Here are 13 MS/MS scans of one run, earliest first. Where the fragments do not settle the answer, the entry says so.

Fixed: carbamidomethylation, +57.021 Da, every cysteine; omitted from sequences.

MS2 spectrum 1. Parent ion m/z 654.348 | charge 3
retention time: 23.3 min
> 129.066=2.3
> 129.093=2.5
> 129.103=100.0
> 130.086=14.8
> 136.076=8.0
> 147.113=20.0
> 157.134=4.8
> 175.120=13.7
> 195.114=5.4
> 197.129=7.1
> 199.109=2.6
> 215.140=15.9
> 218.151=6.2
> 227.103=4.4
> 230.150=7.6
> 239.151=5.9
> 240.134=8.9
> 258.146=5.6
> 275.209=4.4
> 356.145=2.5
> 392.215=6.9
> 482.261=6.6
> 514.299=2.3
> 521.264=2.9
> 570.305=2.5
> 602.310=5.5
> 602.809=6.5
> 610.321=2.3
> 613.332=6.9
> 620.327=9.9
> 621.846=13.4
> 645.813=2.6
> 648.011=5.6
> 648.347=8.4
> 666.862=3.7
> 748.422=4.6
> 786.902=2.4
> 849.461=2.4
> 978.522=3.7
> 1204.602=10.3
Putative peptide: ELKEQKPEETKVESSAK as its M+1 isotope, 70%; else EIKEQKPEETKVESSAK as its M+1 isotope, 25%
Assigned peaks (first sequence):
129.103  y1-H2O
130.086  y1-NH3
147.113  y1
215.140  a2
218.151  y2
356.145  int(PEE)
392.215  y4
482.261  b4-H2O
514.299  int(KEQK)
602.809  y11^2+
610.321  b5-H2O
620.327  y6
648.011  parent-H2O^3+
648.347  parent-H2O^3+ 13C
666.862  y12^2+
748.422  y7
978.522  y9
1204.602  y11

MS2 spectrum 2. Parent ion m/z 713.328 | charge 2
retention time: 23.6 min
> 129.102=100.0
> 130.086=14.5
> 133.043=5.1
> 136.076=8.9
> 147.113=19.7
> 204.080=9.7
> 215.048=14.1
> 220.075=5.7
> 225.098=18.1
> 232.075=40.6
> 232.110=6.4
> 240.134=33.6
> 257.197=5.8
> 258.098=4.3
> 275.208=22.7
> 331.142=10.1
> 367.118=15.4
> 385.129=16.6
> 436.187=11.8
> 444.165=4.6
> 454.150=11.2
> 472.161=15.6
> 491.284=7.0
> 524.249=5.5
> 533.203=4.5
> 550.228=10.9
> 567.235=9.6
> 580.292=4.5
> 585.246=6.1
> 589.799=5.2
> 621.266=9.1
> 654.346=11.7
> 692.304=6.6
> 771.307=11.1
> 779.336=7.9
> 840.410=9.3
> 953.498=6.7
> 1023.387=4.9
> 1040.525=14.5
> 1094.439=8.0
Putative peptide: CSHSIADYSEKK as its M+1 isotope, 99%
Intensity explained: 64%
Assigned peaks:
129.102  y1-H2O
130.086  y1-NH3
133.043  a1
136.076  Imm-Y
147.113  y1
220.075  a2
225.098  int(SH)
257.197  y2-H2O
275.208  y2
367.118  b3-H2O
385.129  b3
444.165  a4
454.150  b4-H2O
472.161  b4
491.284  y4
567.235  b5-H2O
580.292  y10-H2O^2+
585.246  b5
654.346  y5
771.307  b7
840.410  y7
953.498  y8
1040.525  y9

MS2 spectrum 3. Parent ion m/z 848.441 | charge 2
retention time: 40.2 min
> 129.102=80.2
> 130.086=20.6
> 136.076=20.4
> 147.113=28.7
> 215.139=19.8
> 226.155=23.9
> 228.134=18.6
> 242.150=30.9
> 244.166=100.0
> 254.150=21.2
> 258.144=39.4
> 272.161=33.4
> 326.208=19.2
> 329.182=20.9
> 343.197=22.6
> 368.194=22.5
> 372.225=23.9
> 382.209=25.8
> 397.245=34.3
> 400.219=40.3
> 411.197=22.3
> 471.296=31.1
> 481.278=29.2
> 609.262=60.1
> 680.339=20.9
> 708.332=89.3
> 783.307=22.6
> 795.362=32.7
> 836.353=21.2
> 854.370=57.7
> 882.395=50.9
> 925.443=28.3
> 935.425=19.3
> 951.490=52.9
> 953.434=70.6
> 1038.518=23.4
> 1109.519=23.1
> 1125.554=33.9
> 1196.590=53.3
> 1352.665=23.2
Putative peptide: AGLTGVASSPAESSHVPK as its M+1 isotope, 99%
Intensity explained: 58%
Assigned peaks:
129.102  y1-H2O
130.086  y1-NH3
147.113  y1
226.155  y2-H2O
228.134  int(GVA)
242.150  b3
244.166  y2
254.150  int(GLT-H2O)
258.144  int(TGV)
272.161  int(GLT)
326.208  y3-NH3
329.182  int(GLTG)
343.197  b4
372.225  a5
382.209  b5-H2O
400.219  b5
411.197  int(SSHV)
481.278  b6-H2O
609.262  int(PAESSH)
951.490  y9
1038.518  y10
1125.554  y11
1196.590  y12

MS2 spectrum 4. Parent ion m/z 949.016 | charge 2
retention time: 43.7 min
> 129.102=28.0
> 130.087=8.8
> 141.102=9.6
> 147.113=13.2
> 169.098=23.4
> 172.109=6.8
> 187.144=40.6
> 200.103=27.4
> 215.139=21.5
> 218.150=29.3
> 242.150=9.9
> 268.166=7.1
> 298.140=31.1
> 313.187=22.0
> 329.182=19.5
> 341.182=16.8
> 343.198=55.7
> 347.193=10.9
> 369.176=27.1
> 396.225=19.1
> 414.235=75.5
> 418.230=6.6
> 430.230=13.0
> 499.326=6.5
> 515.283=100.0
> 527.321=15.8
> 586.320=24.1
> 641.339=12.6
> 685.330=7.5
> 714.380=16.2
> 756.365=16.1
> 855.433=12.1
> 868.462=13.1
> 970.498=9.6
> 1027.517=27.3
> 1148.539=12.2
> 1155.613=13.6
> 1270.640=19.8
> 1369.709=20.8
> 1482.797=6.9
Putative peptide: TLQAIVDKGGAQGAAPAEAK as its M+1 isotope, 99%
Intensity explained: 87%
Assigned peaks:
129.102  y1-H2O
130.087  y1-NH3
141.102  int(AP-CO)
147.113  y1
169.098  int(AP)
172.109  int(QA-CO)
187.144  a2
200.103  int(QA)
215.139  b2
218.150  y2
242.150  int(LQ)
298.140  int(PAE)
313.187  int(LQA)
329.182  y3-H2O
343.198  b3
347.193  y3
369.176  int(APAE)
396.225  b4-H2O
414.235  b4
418.230  y4
499.326  a5
515.283  y5
527.321  b5
586.320  y6
714.380  y8
970.498  y11
1027.517  y12
1155.613  y13
1270.640  y14
1369.709  y15
1482.797  y16

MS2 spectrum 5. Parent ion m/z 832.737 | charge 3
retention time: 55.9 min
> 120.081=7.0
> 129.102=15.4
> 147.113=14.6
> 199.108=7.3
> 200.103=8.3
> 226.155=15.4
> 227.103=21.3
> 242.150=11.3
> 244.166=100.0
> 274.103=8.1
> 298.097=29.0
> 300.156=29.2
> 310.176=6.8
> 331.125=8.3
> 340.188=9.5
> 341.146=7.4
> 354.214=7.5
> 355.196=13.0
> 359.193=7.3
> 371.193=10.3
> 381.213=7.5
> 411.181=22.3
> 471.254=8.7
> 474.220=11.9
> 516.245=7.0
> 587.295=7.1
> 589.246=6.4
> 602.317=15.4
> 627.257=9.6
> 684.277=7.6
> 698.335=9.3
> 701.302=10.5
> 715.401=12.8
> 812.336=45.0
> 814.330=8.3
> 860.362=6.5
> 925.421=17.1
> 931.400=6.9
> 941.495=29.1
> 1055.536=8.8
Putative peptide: CHITDGQIQSDALNPEITEQPK as its M+2 isotope, 99%
Intensity explained: 81%
Assigned peaks:
129.102  y1-H2O
147.113  y1
199.108  int(PE-CO)
226.155  y2-H2O
227.103  int(PE)
242.150  int(QI)
244.166  y2
274.103  int(TDG)
298.097  b2
300.156  int(DAL)
331.125  int(QSD)
340.188  int(PEI)
341.146  int(NPE)
354.214  y3-H2O
355.196  y3-NH3
411.181  b3
471.254  y8^2+
602.317  y5
627.257  b5
684.277  b6
698.335  int(PEITEQ)
715.401  y6
812.336  b7
925.421  b8
941.495  y8
1055.536  y9

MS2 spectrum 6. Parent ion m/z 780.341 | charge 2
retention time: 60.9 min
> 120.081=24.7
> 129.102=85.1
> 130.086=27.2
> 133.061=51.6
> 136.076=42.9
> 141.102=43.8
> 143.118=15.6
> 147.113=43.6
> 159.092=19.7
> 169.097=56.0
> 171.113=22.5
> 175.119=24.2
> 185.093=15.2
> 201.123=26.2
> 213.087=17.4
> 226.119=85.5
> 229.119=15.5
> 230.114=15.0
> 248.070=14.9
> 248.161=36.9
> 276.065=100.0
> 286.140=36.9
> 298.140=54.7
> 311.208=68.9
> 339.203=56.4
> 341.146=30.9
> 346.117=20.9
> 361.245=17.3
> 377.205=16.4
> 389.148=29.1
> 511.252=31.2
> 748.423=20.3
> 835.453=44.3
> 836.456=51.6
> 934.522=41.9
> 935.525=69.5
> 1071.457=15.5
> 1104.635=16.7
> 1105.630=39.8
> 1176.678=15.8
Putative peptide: DCIVWCNAYTEK as its M+1 isotope, 75%
Assigned peaks:
129.102  y1-H2O
130.086  y1-NH3
136.076  Imm-Y
147.113  y1
159.092  Imm-W
248.070  a2
276.065  b2
346.117  int(CNA)
377.205  y3
389.148  b3
1071.457  y8

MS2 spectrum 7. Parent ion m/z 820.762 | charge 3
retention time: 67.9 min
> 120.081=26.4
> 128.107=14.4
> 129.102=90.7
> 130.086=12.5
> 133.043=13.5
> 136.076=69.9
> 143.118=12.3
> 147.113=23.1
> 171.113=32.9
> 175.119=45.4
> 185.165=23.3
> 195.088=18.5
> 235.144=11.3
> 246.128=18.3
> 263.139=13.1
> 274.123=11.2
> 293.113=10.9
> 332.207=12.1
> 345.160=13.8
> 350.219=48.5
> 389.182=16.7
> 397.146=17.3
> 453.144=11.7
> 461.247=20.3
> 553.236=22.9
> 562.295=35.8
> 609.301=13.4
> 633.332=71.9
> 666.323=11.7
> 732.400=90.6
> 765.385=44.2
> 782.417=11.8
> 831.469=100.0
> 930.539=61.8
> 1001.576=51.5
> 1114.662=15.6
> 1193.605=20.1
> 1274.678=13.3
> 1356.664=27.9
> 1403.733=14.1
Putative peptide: IVHGSDGVKYECLAVVVATGASAR as its M+1 isotope, 99%
Intensity explained: 75%
Assigned peaks:
133.043  Imm-C(cam)
136.076  Imm-Y
143.118  int(AV-CO)
171.113  int(AV)
175.119  y1
185.165  a2
195.088  int(HG)
246.128  int(CL-CO)
274.123  int(CL)
293.113  int(YE)
332.207  b3-H2O
345.160  int(CLA)
350.219  b3
397.146  int(HGSD)
453.144  int(YEC)
461.247  y5
562.295  y6
609.301  b6
633.332  y7
666.323  b7
732.400  y8
765.385  b8
831.469  y9
930.539  y10
1001.576  y11
1114.662  y12
1403.733  y14

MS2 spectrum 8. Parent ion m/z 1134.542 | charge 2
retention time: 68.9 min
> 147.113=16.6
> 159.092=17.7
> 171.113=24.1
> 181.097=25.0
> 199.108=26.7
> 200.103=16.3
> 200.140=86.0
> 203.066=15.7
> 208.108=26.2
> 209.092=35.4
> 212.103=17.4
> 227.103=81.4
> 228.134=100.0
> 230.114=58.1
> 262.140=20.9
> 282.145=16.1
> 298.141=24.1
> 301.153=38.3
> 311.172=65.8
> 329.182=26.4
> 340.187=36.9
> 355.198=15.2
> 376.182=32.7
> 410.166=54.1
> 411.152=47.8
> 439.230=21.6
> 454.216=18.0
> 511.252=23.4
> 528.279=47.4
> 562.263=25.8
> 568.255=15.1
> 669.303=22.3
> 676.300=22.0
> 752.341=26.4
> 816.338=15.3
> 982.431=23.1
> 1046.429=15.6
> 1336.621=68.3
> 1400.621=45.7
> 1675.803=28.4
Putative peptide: NLTQAPEIPASVTEM[+15.9949]TNCFK as its M+1 isotope, 99%
Intensity explained: 58%
Assigned peaks:
147.113  y1
200.140  a2
228.134  b2
298.141  int(APE)
301.153  int(TQA)
311.172  b3-H2O
329.182  b3
340.187  int(PEI)
355.198  int(PASV)
439.230  b4-H2O
454.216  y3
511.252  b5-NH3
528.279  b5
568.255  y4
669.303  y5
752.341  y6-CH4SO
816.338  y6
982.431  y8-CH4SO
1046.429  y8
1336.621  y12-CH4SO
1400.621  y12
1675.803  y15-CH4SO

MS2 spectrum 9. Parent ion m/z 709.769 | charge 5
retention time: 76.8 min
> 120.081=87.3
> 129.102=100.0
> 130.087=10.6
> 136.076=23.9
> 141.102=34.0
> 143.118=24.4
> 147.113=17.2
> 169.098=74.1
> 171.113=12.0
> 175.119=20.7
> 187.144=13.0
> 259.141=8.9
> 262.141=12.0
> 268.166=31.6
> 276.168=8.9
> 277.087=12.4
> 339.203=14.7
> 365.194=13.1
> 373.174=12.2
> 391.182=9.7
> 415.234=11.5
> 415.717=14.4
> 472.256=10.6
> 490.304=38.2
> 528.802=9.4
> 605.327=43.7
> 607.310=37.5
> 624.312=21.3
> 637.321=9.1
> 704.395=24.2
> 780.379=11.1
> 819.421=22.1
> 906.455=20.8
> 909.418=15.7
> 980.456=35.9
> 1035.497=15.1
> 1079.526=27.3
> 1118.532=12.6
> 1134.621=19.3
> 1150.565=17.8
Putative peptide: INHQVHTILFGKDELLQNFIM[+15.9949]ESDVDTITR as its M+2 isotope, 85%
Intensity explained: 38%
Assigned peaks:
120.081  Imm-F
175.119  y1
259.141  y2-NH3
276.168  y2
365.194  b3
373.174  int(KDE)
415.717  b7^2+
472.256  b8^2+
490.304  y4
528.802  b9^2+
605.327  y5
704.395  y6
819.421  y7
906.455  y8
1035.497  y9
1118.532  y10-CH4SO

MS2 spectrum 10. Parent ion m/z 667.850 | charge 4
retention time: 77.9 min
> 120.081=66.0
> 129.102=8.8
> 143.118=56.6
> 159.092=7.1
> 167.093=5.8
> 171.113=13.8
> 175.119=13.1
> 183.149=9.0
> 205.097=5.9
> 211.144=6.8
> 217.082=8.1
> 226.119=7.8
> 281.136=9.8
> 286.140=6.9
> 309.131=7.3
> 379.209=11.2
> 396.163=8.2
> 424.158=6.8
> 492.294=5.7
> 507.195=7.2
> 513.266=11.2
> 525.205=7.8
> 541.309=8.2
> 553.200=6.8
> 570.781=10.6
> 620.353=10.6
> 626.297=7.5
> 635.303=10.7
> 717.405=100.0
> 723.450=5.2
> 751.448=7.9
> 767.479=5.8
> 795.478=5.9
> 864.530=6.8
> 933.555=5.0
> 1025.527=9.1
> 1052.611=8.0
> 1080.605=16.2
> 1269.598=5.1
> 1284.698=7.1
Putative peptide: GIDVRPILSEFGIEDGGGHPGAIGFR as its M+2 isotope, 99%
Intensity explained: 85%
Assigned peaks:
120.081  Imm-F
143.118  a2
171.113  b2
175.119  y1
183.149  int(PI-CO)
205.097  int(FG)
211.144  int(PI)
217.082  int(SE)
226.119  int(PGA)
286.140  b3
309.131  int(GGGH)
379.209  y3
492.294  y4
513.266  y11^2+
541.309  b5
570.781  y12^2+
620.353  y6
626.297  y13-H2O^2+
635.303  y13^2+
717.405  y7
723.450  a7
751.448  b7
864.530  b8
933.555  b9-H2O
1025.527  y11
1052.611  a10
1080.605  b10
1269.598  y13
1284.698  b12

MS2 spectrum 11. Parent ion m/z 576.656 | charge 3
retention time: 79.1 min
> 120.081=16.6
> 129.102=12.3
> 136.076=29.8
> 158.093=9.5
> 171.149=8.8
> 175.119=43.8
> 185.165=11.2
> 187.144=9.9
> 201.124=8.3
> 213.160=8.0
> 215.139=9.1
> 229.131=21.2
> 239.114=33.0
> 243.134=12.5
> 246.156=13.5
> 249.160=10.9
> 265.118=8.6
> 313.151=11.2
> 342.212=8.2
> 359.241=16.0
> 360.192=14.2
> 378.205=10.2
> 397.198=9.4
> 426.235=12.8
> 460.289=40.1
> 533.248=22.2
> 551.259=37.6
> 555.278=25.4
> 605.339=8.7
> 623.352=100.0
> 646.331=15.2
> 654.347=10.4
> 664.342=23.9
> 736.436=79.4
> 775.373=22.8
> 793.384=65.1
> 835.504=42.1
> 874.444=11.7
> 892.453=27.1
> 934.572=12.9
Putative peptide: HTPGSALEVVLYTIAR as its M+1 isotope, 99%
Intensity explained: 92%
Assigned peaks:
136.076  Imm-Y
158.093  y1-NH3
175.119  y1
185.165  int(VL-CO)
187.144  int(TI-CO)
213.160  int(VL)
215.139  int(TI)
229.131  y2-NH3
239.114  b2
243.134  int(LE)
246.156  y2
265.118  int(YT)
313.151  int(PGSA)
342.212  y3-NH3
359.241  y3
360.192  int(LYT-H2O)
378.205  int(LYT)
397.198  b8^2+
426.235  int(PGSAL)
460.289  y4
533.248  b6-H2O
551.259  b6
555.278  int(PGSALE)
605.339  y5-H2O
623.352  y5
646.331  b7-H2O
664.342  b7
736.436  y6
775.373  b8-H2O
793.384  b8
835.504  y7
874.444  b9-H2O
892.453  b9
934.572  y8

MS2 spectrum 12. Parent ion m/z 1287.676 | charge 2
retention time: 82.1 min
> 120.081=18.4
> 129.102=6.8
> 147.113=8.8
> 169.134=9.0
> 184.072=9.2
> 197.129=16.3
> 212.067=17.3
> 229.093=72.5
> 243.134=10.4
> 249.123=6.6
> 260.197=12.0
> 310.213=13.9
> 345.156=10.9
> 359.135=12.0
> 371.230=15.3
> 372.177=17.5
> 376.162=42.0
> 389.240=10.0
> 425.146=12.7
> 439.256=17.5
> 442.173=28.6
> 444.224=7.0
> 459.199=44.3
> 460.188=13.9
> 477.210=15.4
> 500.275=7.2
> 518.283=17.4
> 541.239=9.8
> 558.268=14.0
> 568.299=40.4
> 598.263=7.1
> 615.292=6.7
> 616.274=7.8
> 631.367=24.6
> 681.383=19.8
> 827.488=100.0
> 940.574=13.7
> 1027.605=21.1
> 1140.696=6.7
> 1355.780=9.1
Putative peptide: NNFTVGIEDDITNLSLPVLEEIK as its M+1 isotope, 99%
Intensity explained: 89%
Assigned peaks:
120.081  Imm-F
129.102  y1-H2O
147.113  y1
169.134  int(PV-CO)
197.129  int(PV)
212.067  b2-NH3
229.093  b2
243.134  int(IE)
249.123  int(FT)
260.197  y2
310.213  int(LPV)
359.135  b3-NH3
371.230  y3-H2O
372.177  int(LEE)
376.162  b3
389.240  y3
439.256  int(PVLE)
459.199  b4-H2O
460.188  b4-NH3
477.210  b4
500.275  y4-H2O
518.283  y4
558.268  b5-H2O
568.299  int(PVLEE)
615.292  b6-H2O
616.274  b6-NH3
631.367  y5
681.383  int(PVLEEI)
827.488  y7
940.574  y8
1027.605  y9
1140.696  y10
1355.780  y12

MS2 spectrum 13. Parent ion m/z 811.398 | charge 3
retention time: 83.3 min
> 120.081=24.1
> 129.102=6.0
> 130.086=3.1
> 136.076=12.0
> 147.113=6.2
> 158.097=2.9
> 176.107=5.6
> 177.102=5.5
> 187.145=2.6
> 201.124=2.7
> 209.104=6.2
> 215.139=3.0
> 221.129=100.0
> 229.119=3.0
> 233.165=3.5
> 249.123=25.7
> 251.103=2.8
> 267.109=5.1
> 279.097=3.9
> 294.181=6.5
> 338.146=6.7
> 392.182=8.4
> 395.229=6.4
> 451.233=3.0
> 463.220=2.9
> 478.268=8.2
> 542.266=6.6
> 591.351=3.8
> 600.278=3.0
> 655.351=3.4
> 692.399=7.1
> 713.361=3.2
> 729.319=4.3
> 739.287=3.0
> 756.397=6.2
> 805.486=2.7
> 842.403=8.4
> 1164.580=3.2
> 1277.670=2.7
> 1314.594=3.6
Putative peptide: TFLDYIAHEIEDDITIM[+15.9949]TFK as its M+1 isotope, 90%
Intensity explained: 87%
Assigned peaks:
120.081  Imm-F
129.102  y1-H2O
130.086  y1-NH3
136.076  Imm-Y
147.113  y1
187.145  int(IT-CO)
201.124  int(LD-CO)
209.104  int(AH)
215.139  int(IT)
221.129  a2
229.119  int(LD)
249.123  b2
251.103  int(DY-CO)
267.109  int(HE)
279.097  int(DY)
294.181  y2
338.146  int(AHE)
392.182  int(LDY)
395.229  y3
451.233  int(IAHE)
463.220  int(DYIA)
478.268  y4-CH4SO
542.266  y4
591.351  y5-CH4SO
655.351  y5
692.399  y6-CH4SO
756.397  y6
805.486  y7-CH4SO
1164.580  y10-CH4SO
1277.670  y11-CH4SO

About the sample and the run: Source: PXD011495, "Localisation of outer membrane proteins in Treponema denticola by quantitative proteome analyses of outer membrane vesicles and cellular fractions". The analysed material came from Treponema denticola ATCC 35405. Experimental condition: strain: ATCC 35405. Digest: trypsin. Tandem mass spectra were obtained on Q Exactive by means of HCD fragmentation.